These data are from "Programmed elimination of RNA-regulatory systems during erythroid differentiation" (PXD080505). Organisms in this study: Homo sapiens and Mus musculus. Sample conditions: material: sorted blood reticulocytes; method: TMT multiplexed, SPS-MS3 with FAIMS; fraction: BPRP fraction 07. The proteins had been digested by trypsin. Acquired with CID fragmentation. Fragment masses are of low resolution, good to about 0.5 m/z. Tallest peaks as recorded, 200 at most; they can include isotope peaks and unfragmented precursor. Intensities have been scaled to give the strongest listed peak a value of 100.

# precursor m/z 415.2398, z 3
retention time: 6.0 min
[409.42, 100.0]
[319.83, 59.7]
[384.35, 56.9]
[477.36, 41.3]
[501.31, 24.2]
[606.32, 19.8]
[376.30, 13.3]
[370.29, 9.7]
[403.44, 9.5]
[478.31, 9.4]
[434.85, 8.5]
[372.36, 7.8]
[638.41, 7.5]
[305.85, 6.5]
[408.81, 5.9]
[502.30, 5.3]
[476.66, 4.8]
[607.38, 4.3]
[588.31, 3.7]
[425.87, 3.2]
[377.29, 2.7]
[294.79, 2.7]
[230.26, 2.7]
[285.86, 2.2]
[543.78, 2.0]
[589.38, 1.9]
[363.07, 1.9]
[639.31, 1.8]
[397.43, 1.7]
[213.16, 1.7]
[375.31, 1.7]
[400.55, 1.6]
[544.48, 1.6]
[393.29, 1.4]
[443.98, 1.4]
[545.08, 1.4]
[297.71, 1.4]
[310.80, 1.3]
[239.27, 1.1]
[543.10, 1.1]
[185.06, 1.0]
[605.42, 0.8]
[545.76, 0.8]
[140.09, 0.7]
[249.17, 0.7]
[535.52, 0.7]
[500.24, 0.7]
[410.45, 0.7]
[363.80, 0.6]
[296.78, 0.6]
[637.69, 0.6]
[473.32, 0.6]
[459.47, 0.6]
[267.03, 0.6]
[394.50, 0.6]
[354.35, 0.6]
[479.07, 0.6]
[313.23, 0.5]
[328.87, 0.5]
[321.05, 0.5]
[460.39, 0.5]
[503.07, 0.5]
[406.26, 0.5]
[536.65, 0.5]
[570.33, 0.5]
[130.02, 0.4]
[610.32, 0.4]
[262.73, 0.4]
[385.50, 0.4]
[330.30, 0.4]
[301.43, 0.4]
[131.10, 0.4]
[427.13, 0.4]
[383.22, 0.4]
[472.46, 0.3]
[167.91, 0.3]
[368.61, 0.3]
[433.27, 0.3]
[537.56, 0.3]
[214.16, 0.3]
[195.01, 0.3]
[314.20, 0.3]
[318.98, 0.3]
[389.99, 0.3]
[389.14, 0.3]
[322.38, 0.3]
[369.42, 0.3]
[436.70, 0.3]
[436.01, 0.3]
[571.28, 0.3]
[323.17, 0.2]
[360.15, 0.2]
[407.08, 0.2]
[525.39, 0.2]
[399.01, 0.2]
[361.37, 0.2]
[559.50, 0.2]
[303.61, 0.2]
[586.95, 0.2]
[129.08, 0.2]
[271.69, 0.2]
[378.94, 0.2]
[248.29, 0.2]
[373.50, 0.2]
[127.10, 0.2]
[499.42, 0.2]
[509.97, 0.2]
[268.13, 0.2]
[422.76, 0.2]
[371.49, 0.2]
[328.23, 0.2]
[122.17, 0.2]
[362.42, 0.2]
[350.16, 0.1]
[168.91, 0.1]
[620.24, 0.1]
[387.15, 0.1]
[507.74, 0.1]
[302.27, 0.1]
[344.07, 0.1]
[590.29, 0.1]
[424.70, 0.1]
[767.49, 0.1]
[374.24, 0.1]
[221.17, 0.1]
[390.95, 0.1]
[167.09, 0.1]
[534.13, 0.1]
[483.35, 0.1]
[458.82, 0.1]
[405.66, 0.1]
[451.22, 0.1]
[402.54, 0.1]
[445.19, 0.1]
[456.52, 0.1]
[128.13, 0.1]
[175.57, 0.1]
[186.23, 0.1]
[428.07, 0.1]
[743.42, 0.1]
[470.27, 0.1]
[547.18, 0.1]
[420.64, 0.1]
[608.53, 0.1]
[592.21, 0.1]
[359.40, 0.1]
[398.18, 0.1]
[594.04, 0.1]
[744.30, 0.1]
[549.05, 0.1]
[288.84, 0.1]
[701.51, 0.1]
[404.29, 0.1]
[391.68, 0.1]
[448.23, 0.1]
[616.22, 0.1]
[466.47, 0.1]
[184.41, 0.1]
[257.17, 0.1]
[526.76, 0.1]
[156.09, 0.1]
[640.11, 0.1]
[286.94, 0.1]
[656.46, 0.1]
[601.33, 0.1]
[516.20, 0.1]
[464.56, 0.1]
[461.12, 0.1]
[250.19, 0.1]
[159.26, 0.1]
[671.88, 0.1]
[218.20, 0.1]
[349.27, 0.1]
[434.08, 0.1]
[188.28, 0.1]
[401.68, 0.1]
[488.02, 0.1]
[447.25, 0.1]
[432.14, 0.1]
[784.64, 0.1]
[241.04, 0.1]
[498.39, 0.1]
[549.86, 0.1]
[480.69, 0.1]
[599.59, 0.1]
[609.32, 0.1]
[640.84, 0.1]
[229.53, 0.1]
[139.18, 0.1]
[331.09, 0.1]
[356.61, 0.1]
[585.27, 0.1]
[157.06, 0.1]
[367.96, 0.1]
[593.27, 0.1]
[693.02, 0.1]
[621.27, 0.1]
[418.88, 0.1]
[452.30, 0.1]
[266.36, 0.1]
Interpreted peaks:
| m/z | ion |
|---|---|
| 319.83 | b4 2+ |
| 376.30 | y1 |
| 377.29 | y1 isotope |
| 384.35 | b5 2+ |
| 409.42 | p-H2O 3+ |
| 425.87 | b6-H2O 2+ |
| 434.85 | b6 2+ |
| 477.36 | y2 |
| 478.31 | y2 isotope |
| 501.31 | b3 |
| 502.30 | b3 isotope |
| 588.31 | y3-H2O |
| 606.32 | y3 |
| 607.38 | y3 isotope |
| 638.41 | b4 |
| 639.31 | b4 isotope |
Proposed sequence: [TMT6plex]-AAEHETK[TMT6plex] (near certain, 98%)
Calculated monoisotopic mass: 1242.6974 Da; Bonds covered: 4 of 6; Source protein: Equilibrative nucleobase transporter 1 (Slc43a3, A2AVZ9); Residues: 238-244; Species: Mus musculus; Order not fixed by the main ion series: A1-E3